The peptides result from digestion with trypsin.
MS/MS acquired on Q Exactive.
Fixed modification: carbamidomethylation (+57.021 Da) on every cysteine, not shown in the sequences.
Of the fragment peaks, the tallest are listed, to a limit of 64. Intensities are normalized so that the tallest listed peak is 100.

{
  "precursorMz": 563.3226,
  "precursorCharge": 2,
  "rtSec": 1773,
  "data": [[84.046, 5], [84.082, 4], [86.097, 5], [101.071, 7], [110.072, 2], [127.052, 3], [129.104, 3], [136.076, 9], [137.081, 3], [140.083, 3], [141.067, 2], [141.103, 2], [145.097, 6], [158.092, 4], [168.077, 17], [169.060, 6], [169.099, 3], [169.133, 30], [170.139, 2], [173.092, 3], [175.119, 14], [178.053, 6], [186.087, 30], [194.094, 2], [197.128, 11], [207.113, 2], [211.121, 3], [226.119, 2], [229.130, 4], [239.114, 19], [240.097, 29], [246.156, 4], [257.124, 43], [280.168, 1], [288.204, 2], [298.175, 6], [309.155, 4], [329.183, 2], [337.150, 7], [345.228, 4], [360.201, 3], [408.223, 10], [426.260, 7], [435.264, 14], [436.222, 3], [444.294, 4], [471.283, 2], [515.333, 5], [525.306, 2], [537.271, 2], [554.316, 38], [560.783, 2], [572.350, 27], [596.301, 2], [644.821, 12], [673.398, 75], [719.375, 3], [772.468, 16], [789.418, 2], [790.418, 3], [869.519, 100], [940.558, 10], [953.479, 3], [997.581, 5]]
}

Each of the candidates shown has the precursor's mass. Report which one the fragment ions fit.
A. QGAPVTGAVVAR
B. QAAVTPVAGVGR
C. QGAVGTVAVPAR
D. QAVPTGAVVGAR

A, which is QGAPVTGAVVAR.

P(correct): 99%
Fragment annotation: {"a(1)": 101.07, "a(2)": 158.09, "b(2)-H2O": 168.08, "b(2)-NH3": 169.06, "PV-CO internal": 169.13, "PV-CO internal isotope": 170.14, "y(1)": 175.12, "b(2)": 186.09, "PV internal": 197.13, "GAP internal": 226.12, "a(3)": 229.13, "b(3)-H2O": 239.11, "b(3)-NH3": 240.10, "y(2)": 246.16, "b(3)": 257.12, "PVT internal": 298.18, "VTGA internal": 329.18, "b(4)-NH3": 337.15, "y(3)": 345.23, "y(9)-H2O++": 426.26, "y(9)++": 435.26, "b(5)-NH3": 436.22, "y(4)": 444.29, "y(5)": 515.33, "PVTGAV internal": 525.31, "b(6)-NH3": 537.27, "precursor-H2O++": 554.32, "y(6)": 572.35, "y(7)": 673.40, "y(8)": 772.47, "y(9)": 869.52, "y(10)": 940.56, "y(11)": 997.58}